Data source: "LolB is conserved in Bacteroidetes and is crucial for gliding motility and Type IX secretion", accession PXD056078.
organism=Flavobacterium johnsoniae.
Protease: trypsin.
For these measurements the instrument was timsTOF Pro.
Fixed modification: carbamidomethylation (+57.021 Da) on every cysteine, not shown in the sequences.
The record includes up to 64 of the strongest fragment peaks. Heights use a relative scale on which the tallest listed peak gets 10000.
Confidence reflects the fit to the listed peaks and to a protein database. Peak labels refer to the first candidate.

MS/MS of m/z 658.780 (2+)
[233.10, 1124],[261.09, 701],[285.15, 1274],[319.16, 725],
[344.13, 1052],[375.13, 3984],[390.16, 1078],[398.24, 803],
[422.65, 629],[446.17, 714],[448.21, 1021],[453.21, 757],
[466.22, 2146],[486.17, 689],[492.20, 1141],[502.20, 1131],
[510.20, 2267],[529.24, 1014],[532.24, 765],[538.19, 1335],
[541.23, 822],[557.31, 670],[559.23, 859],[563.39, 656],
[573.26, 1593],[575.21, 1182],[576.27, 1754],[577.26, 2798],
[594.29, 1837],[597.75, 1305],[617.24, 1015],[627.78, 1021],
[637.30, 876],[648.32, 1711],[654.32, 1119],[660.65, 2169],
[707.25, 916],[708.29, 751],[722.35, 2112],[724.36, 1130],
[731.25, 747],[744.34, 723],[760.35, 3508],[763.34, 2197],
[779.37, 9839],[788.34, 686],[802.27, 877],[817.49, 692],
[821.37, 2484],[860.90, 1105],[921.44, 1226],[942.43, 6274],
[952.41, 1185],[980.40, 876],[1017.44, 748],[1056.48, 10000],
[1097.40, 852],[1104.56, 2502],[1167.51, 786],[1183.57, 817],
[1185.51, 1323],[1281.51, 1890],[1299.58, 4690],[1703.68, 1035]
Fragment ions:
319.16 y3
466.22 y4
594.29 y5
722.35 y6
779.37 y7
942.43 y8
1056.48 y9
1185.51 y10
261.09 b2
375.13 b3
538.19 b4
448.21 y4-18
576.27 y5-18
577.26 y5-17
1167.51 y10-18
980.40 b8-18
233.10 a2
510.20 a4
Peptide: MENYGQQFDGK
ID confidence: almost certain
PTMs: none
Elemental formula: C56H81N15O20S
Matched intensity: 47%
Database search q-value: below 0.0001
From protein: Permuted papain-like amidase enzyme, YaeF/YiiX, C92 family (SAMN05444388_10460, A0A1M5M622)
Protein positions: 131-141
Organism: Flavobacterium johnsoniae